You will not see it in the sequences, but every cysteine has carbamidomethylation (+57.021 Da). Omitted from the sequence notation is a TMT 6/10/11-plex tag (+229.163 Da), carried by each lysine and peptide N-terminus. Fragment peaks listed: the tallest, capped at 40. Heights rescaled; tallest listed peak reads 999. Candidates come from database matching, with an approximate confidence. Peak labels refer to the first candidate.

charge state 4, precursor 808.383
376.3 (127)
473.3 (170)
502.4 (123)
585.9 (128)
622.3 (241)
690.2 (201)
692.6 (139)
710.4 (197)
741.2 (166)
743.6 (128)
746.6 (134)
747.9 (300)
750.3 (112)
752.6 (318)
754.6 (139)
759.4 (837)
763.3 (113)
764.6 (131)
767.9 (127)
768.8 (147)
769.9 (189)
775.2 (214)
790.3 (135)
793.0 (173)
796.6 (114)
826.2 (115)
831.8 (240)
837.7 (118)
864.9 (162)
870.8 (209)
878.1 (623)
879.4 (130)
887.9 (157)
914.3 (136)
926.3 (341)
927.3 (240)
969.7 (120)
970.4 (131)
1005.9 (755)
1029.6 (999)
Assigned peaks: {"376.3": "y1", "759.4": "y5", "502.4": "y7^2+", "585.9": "y8^2+", "747.9": "y12^2+", "878.1": "y14^2+", "926.3": "y15^2+", "970.4": "y16^2+"}
Candidate: GAFMLEPEGMSPMEPAGVS[Phospho]PM[Oxidation]PGTQK, probability 0.85
Modifications: phosphorylation on S19 and oxidation on M21 | Formula: C131[13C]8H223N30[15N]2O45PS4 | Theoretical neutral mass: 3229.4975 Da | Intensity explained: 28% | Backbone bonds with an ion: 8 of 25 | From protein: Condensin-2 complex subunit H2 (NCAPH2, Q6IBW4) | Position in protein: 190-215 | Residues the ladder does not order: G1-M10, M13-E14, P15-V18, P20-M21, P22-Q25

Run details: The sample was obtained from Homo sapiens. Nuclear/cytosolic fractionation; LysC/trypsin digestion, TMT labelling and pooling, Fe-NTA phosphopeptide enrichment, high-pH reversed-phase fractionation (6 fractions); nanoLC on Accucore150 C18, Orbitrap Fusion Lumos, SPS-MS3 TMT. Experimental condition: strain: HEK293T; material: cells; extract: phosphopeptide enrichment (Fe-NTA); fraction: 6. The proteins had been digested by trypsin. Instrument: Orbitrap Fusion Lumos (fragmentation by CID). Expect fragment mass errors of up to 0.5 m/z.